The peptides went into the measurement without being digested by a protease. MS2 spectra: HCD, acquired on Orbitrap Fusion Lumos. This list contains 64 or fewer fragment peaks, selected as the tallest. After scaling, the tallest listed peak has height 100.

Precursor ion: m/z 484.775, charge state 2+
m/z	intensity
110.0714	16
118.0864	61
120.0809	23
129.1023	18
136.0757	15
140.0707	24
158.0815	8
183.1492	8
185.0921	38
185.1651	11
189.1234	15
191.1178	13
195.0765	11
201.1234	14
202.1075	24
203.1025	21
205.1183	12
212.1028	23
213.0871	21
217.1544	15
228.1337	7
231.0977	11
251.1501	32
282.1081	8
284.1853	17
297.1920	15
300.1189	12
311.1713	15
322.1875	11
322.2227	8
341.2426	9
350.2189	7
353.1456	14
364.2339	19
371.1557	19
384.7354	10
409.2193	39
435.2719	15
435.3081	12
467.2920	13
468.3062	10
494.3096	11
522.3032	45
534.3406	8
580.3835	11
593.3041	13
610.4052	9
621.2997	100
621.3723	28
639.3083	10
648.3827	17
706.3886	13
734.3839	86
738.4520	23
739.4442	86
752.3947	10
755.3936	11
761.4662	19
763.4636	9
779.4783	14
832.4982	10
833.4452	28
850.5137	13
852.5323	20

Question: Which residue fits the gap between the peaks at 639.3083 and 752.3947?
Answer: Here the gap is 113.0864, a match for leucine or isoleucine (L/I) with its residue mass of 113.0841.

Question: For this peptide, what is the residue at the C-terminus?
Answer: Valine, written V.

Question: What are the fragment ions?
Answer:
110.0714 immonium H
118.0864 y1
203.1025 a2
213.0871 b2-H2O
217.1544 y2
231.0977 b2
300.1189 b3-H2O
322.1875 internal ALH
350.2189 internal HIV
364.2339 internal LHI
371.1557 b4-H2O
409.2193 internal SALH
435.2719 internal ALHI
580.3835 y5
621.2997 b6-H2O
639.3083 b6
734.3839 b7-H2O
738.4520 y7
752.3947 b7
833.4452 b8-H2O

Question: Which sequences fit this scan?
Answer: ETSALHIVV
Confidence: 99%

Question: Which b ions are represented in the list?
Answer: b2, b6 and b7.

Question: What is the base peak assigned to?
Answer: The peak at m/z 621.2997 comes from b6-H2O, that is, the first 6 residues (ETSALH), charge 1+ after loss of water.

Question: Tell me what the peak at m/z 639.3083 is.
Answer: The peak at m/z 639.3083 belongs to b6, i.e. the first 6 residues (ETSALH), charge 1+.

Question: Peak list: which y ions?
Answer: y1, y2, y5 and y7.